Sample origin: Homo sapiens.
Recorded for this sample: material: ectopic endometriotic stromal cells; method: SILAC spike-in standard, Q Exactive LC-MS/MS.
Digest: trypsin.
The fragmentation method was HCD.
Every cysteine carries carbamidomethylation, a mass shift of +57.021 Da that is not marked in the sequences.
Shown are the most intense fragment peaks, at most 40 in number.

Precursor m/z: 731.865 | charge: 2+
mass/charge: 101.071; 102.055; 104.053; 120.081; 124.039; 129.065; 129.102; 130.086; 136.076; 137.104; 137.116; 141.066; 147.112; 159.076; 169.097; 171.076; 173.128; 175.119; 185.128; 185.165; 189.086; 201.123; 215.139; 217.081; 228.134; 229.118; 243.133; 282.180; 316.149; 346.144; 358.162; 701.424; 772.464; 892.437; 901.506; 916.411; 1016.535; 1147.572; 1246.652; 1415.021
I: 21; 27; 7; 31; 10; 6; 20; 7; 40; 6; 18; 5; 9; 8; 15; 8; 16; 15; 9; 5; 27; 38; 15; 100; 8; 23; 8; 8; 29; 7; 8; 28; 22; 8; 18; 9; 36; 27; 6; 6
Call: SQ(+0.98)VMDEATALQLR [99%]
Chemical formula: C60H103N17O23S; Calculated monoisotopic mass: 1461.7133 Da; Intensity explained: 62%; Bonds covered: 7 of 12; From protein: Plectin (PLEC, Q15149); Residues: 4037-4049
Peak annotations:
- 101.071: imm. Q
- 102.055: imm. E
- 104.053: imm. M
- 175.119: y1
- 185.128: int. AL
- 189.086: a2
- 201.123: int. Q(+0.98)V-CO
- 217.081: b2
- 229.118: int. Q(+0.98)V
- 316.149: b3
- 346.144: int. VMD
- 701.424: y6
- 772.464: y7
- 901.506: y8
- 1016.535: y9
- 1147.572: y10
- 1246.652: y11